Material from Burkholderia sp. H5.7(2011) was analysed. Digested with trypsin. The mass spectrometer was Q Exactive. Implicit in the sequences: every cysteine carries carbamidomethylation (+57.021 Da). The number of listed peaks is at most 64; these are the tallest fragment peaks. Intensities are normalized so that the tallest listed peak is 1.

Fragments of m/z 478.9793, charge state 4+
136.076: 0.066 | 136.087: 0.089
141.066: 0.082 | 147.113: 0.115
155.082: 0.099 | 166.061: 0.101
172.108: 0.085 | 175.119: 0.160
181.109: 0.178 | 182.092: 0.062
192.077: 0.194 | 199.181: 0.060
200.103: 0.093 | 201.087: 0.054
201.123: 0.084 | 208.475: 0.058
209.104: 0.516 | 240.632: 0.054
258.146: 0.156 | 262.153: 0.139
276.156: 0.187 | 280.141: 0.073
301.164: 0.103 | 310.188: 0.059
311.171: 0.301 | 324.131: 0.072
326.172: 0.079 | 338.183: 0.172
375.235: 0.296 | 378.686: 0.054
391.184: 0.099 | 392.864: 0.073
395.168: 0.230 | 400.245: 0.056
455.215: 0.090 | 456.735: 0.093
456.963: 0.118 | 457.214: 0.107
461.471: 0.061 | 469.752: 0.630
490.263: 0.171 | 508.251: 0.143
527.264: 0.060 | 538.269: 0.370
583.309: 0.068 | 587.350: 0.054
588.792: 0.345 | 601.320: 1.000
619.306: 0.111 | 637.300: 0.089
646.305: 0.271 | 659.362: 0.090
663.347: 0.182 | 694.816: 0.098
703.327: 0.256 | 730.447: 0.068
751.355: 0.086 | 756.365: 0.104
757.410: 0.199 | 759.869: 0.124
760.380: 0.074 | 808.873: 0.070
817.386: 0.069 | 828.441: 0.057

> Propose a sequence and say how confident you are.
AHADLNDTYRHEDISR (0.99)

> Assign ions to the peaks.
mz,ion
209.104,b_2
538.269,y_8^2
588.792,y_9^2
375.235,y_3
646.305,y_10^2
703.327,y_11^2
395.168,b_4
181.109,a_2
490.263,y_4
175.119,y_1
508.251,b_5
262.153,y_2
759.869,y_12^2
619.306,y_5
756.365,y_6
694.816,y_11-NH3^2
456.735,y_7^2
637.300,y_10-H2O^2
751.355,y_12-NH3^2
201.123,internal-IS
280.141,b_3
392.864,y_9^3
324.131,internal-HAD
808.873,y_13-NH3^2
817.386,y_13^2
136.076,Imm-Y
378.686,y_6^2

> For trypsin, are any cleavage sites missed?
Missed after R10; count 1.

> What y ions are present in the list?
y1, y2, y3, y4, y5, y6, y7, y8, y9, y10, y11, y12 and y13.

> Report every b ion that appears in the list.
b2, b3, b4 and b5.